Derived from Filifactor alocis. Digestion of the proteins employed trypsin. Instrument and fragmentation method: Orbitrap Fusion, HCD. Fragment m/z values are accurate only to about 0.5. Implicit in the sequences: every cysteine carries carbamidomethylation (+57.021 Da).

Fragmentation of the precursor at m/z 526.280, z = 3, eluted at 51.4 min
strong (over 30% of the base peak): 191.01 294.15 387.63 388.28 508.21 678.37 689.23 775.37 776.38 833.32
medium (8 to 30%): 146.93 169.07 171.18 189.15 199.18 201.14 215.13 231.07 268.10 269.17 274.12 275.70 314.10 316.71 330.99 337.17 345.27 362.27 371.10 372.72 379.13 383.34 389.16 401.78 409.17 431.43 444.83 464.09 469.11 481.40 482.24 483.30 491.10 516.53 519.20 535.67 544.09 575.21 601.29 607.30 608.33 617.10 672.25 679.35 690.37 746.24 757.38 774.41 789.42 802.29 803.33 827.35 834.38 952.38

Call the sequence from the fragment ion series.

The precursor at m/z 526.280 with charge 3+ has a neutral mass of 1575.818 Da.

The y ladder begins at 19.018 (water plus a proton) and is read from the C-terminus:
y1 146.93: +127.91 = K/Q
y2 294.15: +147.22 = F
y3 409.17: +115.02 = D
y4 508.21: +99.04 = V
y5 607.30: +99.09 = V
y6 678.37: +71.07 = A
y7 775.37: +97.00 = P
From the last y ion up to MH+: 801.46 = an unread stretch

Beginning at a proton (1.007), read the b ions from the N-terminus:
b? 575.21: +574.20 = an unread stretch
b? 689.23: +114.02 = perhaps N, or G + G
b? 802.29: +113.06 = L/I

Partial sequence: [574.20][114.02]LPAVVDF(K/Q). I and L are not distinguished.

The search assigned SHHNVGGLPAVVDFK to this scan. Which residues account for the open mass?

- SHHNV: calculated 574.261, observed 574.20
- GG: calculated 114.043, observed 114.02
The peptide's calculated mass is 1575.816 Da.

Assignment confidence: 0.99
Annotated peaks: 146.93 -> y1 | 294.15 -> y2 | 316.71 -> b6^2+ | 345.27 -> b7^2+ | 388.28 -> y7^2+ | 401.78 -> b8^2+ | 409.17 -> y3 | 444.83 -> y8^2+ | 508.21 -> y4 | 575.21 -> b5 | 607.30 -> y5 | 678.37 -> y6 | 679.35 -> y6 isotope | 689.23 -> b7 | 690.37 -> b7 isotope | 775.37 -> y7 | 776.38 -> y7 isotope | 802.29 -> b8 | 803.33 -> b8 isotope | 952.38 -> b10-H2O